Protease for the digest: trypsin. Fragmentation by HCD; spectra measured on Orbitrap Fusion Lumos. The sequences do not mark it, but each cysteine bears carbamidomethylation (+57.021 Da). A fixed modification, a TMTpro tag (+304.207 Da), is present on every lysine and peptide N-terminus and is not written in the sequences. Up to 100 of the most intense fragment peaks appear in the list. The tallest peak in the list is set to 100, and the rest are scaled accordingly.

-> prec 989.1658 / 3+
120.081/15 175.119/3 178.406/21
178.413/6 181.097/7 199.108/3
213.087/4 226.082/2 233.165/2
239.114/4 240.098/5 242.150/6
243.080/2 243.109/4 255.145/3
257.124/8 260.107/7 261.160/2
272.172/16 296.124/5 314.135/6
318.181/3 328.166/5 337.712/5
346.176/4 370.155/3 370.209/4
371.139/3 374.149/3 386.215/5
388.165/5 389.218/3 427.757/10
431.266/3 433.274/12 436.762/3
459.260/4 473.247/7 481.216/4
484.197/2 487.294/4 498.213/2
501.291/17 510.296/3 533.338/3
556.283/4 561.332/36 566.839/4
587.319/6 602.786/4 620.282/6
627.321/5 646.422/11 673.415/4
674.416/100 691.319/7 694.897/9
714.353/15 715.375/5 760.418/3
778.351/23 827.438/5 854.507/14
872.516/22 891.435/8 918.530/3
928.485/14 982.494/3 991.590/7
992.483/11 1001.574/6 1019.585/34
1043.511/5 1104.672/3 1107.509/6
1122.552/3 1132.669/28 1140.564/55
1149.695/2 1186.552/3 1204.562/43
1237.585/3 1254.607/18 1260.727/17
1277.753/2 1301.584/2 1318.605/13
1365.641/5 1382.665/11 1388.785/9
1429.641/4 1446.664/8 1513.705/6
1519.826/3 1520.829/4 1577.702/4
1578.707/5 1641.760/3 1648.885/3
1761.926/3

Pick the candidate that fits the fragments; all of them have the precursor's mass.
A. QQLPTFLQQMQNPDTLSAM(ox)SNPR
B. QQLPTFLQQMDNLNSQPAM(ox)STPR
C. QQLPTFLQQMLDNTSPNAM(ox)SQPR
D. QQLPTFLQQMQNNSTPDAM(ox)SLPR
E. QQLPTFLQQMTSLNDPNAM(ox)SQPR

Best fit: A
Matches (b and y ions) = 25 for A, 13 for B, 13 for C, 17 for D and 13 for E.

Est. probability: 0.99
Marked peaks:
175.119 y1
272.172 y2
386.215 y3
473.247 y4
620.282 y5
691.319 y6
778.351 y7
891.435 y8
992.483 y9
1107.509 y10
1204.562 y11
602.786 y11++
1318.605 y12
1446.664 y13
1577.702 y14
433.274 b1
561.332 b2
674.416 b3
872.516 b5
1019.585 b6
1132.669 b7
1260.727 b8
1388.785 b9
1519.826 b10
1761.926 b12
255.145 y2-NH3
556.283 y5-CH4SO
627.321 y6-CH4SO
714.353 y7-CH4SO
827.438 y8-CH4SO
928.485 y9-CH4SO
1043.511 y10-CH4SO
1140.564 y11-CH4SO
1186.552 y11-H2O
1254.607 y12-CH4SO
1301.584 y12-NH3
1382.665 y13-CH4SO
1429.641 y13-NH3
1513.705 y14-CH4SO
1641.760 y15-CH4SO
854.507 b5-H2O
1001.574 b6-H2O
533.338 a2
646.422 a3
991.590 a6
1104.672 a7
181.097 internal PT-H2O
199.108 internal PT
213.087 internal PD
233.165 internal FL-CO
242.150 internal QL
243.109 internal QN
257.124 internal QQ
260.107 internal QM
261.160 internal FL
296.124 internal PDT-H2O
314.135 internal PDT
328.166 internal PTF-H2O
346.176 internal PTF
370.209 internal LQQ
374.149 internal MQN
388.165 internal QQM
389.218 internal FLQ
459.260 internal LPTF
587.319 internal PTFLQ
715.375 internal PTFLQQ
120.081 F immonium
1520.829 b10 M+1
1578.707 y14 M+1